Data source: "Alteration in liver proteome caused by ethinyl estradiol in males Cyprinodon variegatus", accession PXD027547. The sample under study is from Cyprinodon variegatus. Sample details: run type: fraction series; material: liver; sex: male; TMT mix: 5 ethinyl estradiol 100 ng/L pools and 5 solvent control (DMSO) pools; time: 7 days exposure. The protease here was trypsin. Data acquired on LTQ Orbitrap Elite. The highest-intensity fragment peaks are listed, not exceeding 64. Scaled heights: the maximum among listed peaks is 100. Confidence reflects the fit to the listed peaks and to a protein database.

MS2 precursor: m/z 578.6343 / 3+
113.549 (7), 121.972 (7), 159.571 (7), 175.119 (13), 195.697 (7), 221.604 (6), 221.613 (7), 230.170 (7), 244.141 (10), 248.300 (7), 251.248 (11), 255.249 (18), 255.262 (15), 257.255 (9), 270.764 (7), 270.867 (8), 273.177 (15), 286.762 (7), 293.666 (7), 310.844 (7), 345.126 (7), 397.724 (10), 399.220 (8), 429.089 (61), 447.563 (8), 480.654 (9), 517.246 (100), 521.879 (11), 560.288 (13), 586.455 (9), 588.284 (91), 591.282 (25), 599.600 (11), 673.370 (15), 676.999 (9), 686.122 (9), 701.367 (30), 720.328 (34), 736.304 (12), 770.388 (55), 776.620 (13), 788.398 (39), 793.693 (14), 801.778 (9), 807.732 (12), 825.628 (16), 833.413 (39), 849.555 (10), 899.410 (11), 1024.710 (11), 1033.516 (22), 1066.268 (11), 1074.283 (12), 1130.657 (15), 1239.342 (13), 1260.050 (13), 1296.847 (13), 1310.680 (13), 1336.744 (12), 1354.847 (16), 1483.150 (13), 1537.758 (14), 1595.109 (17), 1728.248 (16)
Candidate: [TMT6plex]-GDDALSILENSQSR - very strong, 99%
Mods: a TMT 6/10/11-plex tag on the N-terminus
Precursor mass error: +0.9 ppm
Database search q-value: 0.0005
Precursor neutral mass: 1732.881 Da
Labelled peaks: 175.119 (y1), 591.282 (y5), 720.328 (y6), 833.413 (y7), 517.246 (b3), 588.284 (b4), 701.367 (b5), 788.398 (b6), 244.141 (y2-H2O), 770.388 (b6-H2O), 560.288 (a4), 673.370 (a5), 230.170 (tag ion)